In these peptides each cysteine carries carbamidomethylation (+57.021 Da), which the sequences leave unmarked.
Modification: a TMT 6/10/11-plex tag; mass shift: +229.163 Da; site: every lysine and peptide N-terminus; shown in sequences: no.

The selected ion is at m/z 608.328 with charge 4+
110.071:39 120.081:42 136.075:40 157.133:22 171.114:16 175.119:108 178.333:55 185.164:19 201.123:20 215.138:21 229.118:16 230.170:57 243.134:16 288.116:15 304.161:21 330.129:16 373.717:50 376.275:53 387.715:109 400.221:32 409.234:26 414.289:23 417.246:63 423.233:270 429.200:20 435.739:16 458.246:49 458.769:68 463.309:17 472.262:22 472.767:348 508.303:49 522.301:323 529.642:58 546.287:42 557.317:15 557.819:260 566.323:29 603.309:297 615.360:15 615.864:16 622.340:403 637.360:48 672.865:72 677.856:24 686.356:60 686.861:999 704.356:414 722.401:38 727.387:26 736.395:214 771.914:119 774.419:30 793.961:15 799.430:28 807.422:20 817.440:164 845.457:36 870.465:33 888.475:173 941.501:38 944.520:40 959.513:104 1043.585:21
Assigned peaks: immonium H (110.071), int. AV (171.114), y1+ (175.119), int. EV-CO (201.123), int. LT (215.138), int. EV (229.118), intact tag (230.170), int. EL (243.134), int. TGE (288.116), y2+ (304.161), int. AEE (330.129), b5++ (387.715), y3-NH3+ (400.221), y3+ (417.246), b6++ (423.233), int. VAEE (429.200), y8-H2O++ (435.739), b11+++ (458.246), b7++ (472.767), b8++ (522.301), y4+ (546.287), b9++ (557.819), b3+ (566.323), y5+ (603.309), b10++ (622.340), b4+ (637.360), b11-H2O++ (677.856), b11++ (686.861), y6+ (704.356), b12-H2O++ (727.387), b12++ (736.395), b13++ (771.914), b5+ (774.419), y7-H2O+ (799.430), y7+ (817.440), b6+ (845.457), y8-H2O+ (870.465), y8+ (888.475), y9-H2O+ (941.501), b7+ (944.520), y9+ (959.513), b8+ (1043.585)
Shortlist:
#1 AHQAHAVVAEEVAALTGELER	0.99
Chemical formula: C102[13C]4H173N30[15N]O34
Intensity explained: 87%
Source protein: Zinc finger HIT domain-containing protein 2 (ZNHIT2, Q9UHR6)
Location: 364-384
Organism: Homo sapiens
Residues the ladder does not order: A1-Q3

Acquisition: Source organism: Homo sapiens. Experimental condition: material: cultured cells. The sample was digested using trypsin. Mass spectrometer: Orbitrap Fusion Lumos. Fragmentation method: HCD.